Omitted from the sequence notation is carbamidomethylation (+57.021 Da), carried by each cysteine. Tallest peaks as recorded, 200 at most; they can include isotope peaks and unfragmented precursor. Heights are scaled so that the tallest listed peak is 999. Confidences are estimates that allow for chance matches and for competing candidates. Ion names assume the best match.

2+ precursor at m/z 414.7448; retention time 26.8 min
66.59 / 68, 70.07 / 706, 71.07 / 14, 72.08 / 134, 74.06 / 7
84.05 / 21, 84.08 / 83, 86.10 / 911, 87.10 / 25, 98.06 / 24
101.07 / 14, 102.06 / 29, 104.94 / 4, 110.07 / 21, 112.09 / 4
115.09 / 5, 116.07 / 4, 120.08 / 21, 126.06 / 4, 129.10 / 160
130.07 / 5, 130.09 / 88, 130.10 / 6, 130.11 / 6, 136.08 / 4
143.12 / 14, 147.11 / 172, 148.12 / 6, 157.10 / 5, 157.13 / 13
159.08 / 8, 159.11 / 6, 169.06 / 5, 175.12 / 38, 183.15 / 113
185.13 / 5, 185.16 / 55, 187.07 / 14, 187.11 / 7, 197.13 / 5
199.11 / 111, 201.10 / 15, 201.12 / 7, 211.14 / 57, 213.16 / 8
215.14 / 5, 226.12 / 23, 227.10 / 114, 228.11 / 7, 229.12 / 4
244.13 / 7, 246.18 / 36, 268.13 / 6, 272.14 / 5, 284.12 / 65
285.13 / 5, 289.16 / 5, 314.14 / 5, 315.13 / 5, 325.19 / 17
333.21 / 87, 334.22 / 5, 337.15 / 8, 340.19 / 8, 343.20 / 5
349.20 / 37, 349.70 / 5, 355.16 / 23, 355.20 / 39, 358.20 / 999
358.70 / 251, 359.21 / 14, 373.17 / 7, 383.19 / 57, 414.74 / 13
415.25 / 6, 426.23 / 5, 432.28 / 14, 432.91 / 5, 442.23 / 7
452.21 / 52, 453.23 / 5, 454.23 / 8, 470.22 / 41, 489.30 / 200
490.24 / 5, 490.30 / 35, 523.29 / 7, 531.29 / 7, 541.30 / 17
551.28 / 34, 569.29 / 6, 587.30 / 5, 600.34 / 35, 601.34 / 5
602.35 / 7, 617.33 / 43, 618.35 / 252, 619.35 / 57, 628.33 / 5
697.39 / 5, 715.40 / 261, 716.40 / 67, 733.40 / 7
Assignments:
mz,ion
147.11,y1 +K
246.18,y2 +V
333.21,y3 +S
432.28,y4 +V
489.30,y5 +G
618.35,y6 +E
715.40,y7 +P
358.20,y7++
211.14,b2 +LP
340.19,b3 +E
129.10,y1-H2O
130.09,y1-NH3
600.34,y6-H2O
697.39,y7-H2O
349.20,y7-H2O++
183.15,a2
414.74,parent++
157.10,int(GV)
159.08,int(EG-CO)
159.11,int(VS-CO)
169.06,int(EG-H2O)
187.07,int(EG)
187.11,int(VS)
199.11,int(PE-CO)
226.12,int(GVS-H2O)
227.10,int(PE)
244.13,int(GVS)
284.12,int(PEG)
343.20,int(GVSV)
373.17,int(EGVS)
383.19,int(PEGV)
470.22,int(PEGVS)
569.29,int(PEGVSV)
70.07,immonium P
72.08,immonium V
84.05,immonium E-H2O
84.08,immonium K-NH3
86.10,immonium L/I
102.06,immonium E
71.07,immonium P isotope
87.10,immonium L/I isotope
148.12,y1 isotope
228.11,int(PE) isotope
285.13,int(PEG) isotope
334.22,y3 isotope
358.70,y7++ isotope
359.21,y7++ 2nd isotope
490.30,y5 isotope
601.34,y6-H2O isotope
619.35,y6 isotope
716.40,y7 isotope
What it could be: {"LPEGVSVK": "near certain"}
Modified residues: none; Molecular formula: C37H65N9O12; Share of listed intensity explained: 88%; Backbone bonds with an ion: 7 of 7; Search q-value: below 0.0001; Protein match: Large ribosomal subunit protein bL25 (rplY, Q1D293); Location: 166-173; Protein's organism: Myxococcus xanthus; Neutral mass: 827.475 Da; Residues the ladder does not order: none

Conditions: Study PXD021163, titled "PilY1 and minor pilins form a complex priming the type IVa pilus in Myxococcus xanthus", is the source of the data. In terms of species, the sample is from Myxococcus xanthus DK 1622. The sample: strain: DK1622 derivative. Protease used: trypsin. The data come from Q Exactive.